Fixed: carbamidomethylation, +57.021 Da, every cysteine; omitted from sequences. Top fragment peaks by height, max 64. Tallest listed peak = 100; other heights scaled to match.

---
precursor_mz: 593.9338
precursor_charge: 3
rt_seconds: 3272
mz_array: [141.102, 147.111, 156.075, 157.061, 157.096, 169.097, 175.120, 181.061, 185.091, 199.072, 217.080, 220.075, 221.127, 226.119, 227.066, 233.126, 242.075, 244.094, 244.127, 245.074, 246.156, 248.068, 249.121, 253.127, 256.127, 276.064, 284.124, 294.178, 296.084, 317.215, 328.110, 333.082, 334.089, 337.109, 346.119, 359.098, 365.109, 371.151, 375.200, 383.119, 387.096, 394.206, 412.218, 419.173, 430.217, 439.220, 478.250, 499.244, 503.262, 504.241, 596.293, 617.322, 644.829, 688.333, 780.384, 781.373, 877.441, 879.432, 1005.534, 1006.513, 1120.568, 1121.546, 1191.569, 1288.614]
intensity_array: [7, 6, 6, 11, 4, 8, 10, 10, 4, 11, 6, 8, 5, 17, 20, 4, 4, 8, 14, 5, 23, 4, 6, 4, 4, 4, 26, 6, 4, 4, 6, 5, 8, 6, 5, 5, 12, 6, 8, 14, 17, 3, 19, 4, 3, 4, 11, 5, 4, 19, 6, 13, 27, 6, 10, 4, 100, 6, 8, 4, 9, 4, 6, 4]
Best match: EDCSPADKPYIEEAR
Conf.: 0.99
Modifications: only the fixed ones
Chemical formula: C74H114N20O29S
Bond coverage: 13 of 14
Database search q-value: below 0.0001
Protein: Carboxymethylenebutenolidase homolog (Cmbl, Q7TP52)
Species: Rattus norvegicus
Order not fixed by the main ion series: E1-D2
Fragment assignments: 175.120 = y1; 246.156 = y2; 375.200 = y3; 504.241 = y4; 617.322 = y5; 780.384 = y6; 877.441 = y7; 439.220 = y7²⁺; 1005.534 = y8; 1120.568 = y9; 596.293 = y10²⁺; 644.829 = y11²⁺; 688.333 = y12²⁺; 245.074 = b2; 430.217 = y7-H2O²⁺; 227.066 = b2-H2O; 387.096 = b3-H2O; 217.080 = a2; 141.102 = int PA-CO; 157.096 = int SP-CO; 169.097 = int PA; 185.091 = int SP; 220.075 = int CS-CO; 244.127 = int DK; 248.068 = int CS; 256.127 = int SPA; 276.064 = int DC; 284.124 = int PAD; 412.218 = int PADK

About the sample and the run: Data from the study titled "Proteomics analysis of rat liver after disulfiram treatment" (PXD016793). The sample analysed here came from Rattus norvegicus. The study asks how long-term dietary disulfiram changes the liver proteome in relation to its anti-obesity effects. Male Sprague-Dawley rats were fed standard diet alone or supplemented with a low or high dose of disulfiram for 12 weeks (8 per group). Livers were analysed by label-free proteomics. Sample conditions: strain: Sprague-Dawley; material: liver; treatment: none (standard diet alone); dose: 0 mg/kg body weight; medium: standard diet; time: 12 weeks. The protein sample was treated with trypsin for digestion. Acquired on Q Exactive with HCD.